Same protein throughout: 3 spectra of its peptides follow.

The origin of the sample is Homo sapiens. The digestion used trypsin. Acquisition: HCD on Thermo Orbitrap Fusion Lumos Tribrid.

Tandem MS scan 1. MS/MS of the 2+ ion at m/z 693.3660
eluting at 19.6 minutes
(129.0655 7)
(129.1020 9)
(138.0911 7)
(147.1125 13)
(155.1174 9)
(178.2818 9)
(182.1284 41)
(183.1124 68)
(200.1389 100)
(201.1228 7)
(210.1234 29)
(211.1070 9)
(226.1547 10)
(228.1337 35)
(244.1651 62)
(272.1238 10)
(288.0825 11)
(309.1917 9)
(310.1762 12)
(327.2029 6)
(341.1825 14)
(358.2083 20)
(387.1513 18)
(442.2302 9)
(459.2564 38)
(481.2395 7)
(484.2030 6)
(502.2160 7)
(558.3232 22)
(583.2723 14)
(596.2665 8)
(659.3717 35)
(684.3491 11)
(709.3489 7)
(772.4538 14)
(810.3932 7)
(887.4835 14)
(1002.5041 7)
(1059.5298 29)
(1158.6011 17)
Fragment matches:
129.1020  y1-H2O
147.1125  y1
183.1124  internal-TV-H2O
200.1389  a2
201.1228  internal-TV
210.1234  b2-H2O
211.1070  b2-NH3
226.1547  y2-H2O
228.1337  b2
244.1651  y2
272.1238  internal-VGD
288.0825  internal-GDD
309.1917  b3-H2O
310.1762  b3-NH3
327.2029  b3
341.1825  y3-NH3
358.2083  y3
387.1513  internal-VGDD
442.2302  y4-NH3
459.2564  y4
481.2395  b5-H2O
558.3232  y5
596.2665  b6-H2O
659.3717  y6
709.3489  b7-H2O
772.4538  y7
810.3932  b8-H2O
887.4835  y8
1002.5041  y9
1059.5298  y10
1158.6011  y11
Potential peptides:
  QVVGDDLTVTNPK	very high

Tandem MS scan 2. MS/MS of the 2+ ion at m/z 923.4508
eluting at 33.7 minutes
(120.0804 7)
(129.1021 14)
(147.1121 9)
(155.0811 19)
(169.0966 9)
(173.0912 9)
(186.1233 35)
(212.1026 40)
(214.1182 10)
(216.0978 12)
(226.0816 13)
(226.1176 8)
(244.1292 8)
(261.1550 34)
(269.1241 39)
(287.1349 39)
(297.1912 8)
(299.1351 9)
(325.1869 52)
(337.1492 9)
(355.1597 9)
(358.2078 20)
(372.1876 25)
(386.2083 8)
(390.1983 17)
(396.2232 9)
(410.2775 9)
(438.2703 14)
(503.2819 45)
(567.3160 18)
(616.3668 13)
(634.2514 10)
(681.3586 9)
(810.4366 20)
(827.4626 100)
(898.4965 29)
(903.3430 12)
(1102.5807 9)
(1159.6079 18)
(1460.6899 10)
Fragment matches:
120.0804  F immonium
129.1021  y1-H2O
147.1121  y1
155.0811  b2-H2O
169.0966  internal-AP
173.0912  b2
186.1233  internal-NV-CO
212.1026  internal-PN
214.1182  internal-NV
216.0978  internal-TN
244.1292  y2-NH3
261.1550  y2
269.1241  b3-H2O
287.1349  b3
325.1869  internal-PNI
358.2078  a4
372.1876  y3-H2O
386.2083  b4
390.1983  y3
396.2232  internal-APNI
438.2703  internal-PNIL
503.2819  y4
567.3160  internal-PNILE
616.3668  y5
681.3586  internal-PNILEN
810.4366  y7-NH3
827.4626  y7
898.4965  y8
1102.5807  y10
1159.6079  y11
1460.6899  y14
Potential peptides:
  ATNVGDEGGFAPNILENK	very high

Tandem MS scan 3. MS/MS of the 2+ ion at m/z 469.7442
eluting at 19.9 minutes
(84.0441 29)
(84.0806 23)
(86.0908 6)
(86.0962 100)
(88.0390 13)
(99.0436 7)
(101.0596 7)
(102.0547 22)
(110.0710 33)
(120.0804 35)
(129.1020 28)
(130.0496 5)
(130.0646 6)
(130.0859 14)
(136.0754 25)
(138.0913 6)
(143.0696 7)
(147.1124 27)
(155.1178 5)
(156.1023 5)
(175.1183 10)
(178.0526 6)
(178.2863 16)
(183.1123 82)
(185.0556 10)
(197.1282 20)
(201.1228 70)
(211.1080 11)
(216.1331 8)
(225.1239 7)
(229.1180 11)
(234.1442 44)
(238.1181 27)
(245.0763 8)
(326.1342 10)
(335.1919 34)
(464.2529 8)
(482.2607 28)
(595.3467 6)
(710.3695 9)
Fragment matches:
84.0441  E-H2O immonium
84.0806  K-NH3 immonium
86.0962  L/I immonium
88.0390  D immonium
102.0547  a1
120.0804  F immonium
129.1020  y1-H2O
130.0859  y1-NH3
147.1124  y1
201.1228  a2
211.1080  b2-H2O
216.1331  y2-H2O
229.1180  b2
234.1442  y2
326.1342  b3-H2O
335.1919  y3
464.2529  y4-H2O
482.2607  y4
595.3467  y5
710.3695  y6
Potential peptides:
  EVDLFTSK	very high

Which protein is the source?
Alpha-enolase (ENO1, P06733).

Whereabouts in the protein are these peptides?
EVDLFTSK (21-28), ATNVGDEGGFAPNILENK (204-221), QVVGDDLTVTNPK (314-326).

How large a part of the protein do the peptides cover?
39 of 434 residues, which is 9%.